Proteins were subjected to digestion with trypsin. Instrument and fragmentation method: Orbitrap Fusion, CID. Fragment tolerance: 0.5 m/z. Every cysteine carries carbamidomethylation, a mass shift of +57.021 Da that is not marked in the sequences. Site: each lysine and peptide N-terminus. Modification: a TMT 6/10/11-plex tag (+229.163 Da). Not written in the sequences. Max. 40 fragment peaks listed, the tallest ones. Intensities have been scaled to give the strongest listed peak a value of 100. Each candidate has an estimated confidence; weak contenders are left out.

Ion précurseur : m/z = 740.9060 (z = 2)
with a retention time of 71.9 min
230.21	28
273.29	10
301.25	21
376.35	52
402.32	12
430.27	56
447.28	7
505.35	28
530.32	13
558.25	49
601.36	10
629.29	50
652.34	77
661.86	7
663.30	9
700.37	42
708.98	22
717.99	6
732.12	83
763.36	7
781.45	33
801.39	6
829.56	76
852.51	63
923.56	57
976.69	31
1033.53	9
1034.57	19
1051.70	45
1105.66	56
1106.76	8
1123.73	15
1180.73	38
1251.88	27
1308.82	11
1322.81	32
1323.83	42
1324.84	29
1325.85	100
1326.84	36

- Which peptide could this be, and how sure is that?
  AEQAAEFEK - 0.99

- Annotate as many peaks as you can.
  y1 +K: 376.35
y2 +E: 505.35
y3 +F: 652.34
y4 +E: 781.45
y5 +A: 852.51
y6 +A: 923.56
y7 +Q: 1051.70
y8 +E: 1180.73
b1 +A: 301.25
b2 +E: 430.27
b3 +Q: 558.25
b4 +A: 629.29
b5 +A: 700.37
b6 +E: 829.56
b7 +F: 976.69
b8 +E: 1105.66
y4-H2O: 763.36
y7-H2O: 1033.53
y7-NH3: 1034.57
a1: 273.29
a2: 402.32
a3: 530.32
a4: 601.36
a6: 801.39
precursor-H2O(2+): 732.12
b8 iso1: 1106.76